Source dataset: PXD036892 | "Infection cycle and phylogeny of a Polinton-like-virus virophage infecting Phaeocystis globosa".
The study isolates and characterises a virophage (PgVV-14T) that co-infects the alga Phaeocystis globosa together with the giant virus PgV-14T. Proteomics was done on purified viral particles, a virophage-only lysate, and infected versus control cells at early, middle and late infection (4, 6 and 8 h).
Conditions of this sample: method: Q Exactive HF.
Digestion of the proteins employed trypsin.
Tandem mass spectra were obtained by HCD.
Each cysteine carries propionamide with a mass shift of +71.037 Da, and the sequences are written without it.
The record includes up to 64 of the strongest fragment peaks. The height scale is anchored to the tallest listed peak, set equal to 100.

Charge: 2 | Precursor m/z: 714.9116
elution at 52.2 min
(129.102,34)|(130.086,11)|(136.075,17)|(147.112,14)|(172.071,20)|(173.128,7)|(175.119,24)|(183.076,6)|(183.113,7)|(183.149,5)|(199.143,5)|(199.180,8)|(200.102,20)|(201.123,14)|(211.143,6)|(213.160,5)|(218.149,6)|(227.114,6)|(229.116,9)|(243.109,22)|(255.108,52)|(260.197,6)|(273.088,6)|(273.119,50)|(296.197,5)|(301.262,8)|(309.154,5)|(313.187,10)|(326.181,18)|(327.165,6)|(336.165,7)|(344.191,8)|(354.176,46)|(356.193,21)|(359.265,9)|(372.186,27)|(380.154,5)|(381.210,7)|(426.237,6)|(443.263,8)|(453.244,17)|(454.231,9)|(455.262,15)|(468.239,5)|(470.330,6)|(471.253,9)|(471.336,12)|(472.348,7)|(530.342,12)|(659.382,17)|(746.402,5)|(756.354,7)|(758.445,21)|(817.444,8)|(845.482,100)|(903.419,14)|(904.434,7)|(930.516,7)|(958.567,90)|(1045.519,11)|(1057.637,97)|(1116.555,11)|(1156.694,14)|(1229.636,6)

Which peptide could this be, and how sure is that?
GNTVVISVEQVKR (confident, 99%)

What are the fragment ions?
b2 172.071, int. TV-CO 173.128, y1 175.119, int. TV-H2O 183.113, int. VV 199.143, int. TV 201.123, int. VI 213.160, int. VE 229.116, b3-H2O 255.108, b3 273.119, a4 344.191, b4-H2O 354.176, b4 372.186, a5 443.263, b5-H2O 453.244, b5-NH3 454.231, b5 471.253, y4 530.342, y5 659.382, y6 758.445, y7 845.482, y8 958.567, y9 1057.637, y10 1156.694

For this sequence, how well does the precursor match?
m/z calculated: 714.9121. Resulting error: -0.7 ppm.

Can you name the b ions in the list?
b2, b3, b4 and b5.

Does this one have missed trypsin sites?
1, C-terminal to K12.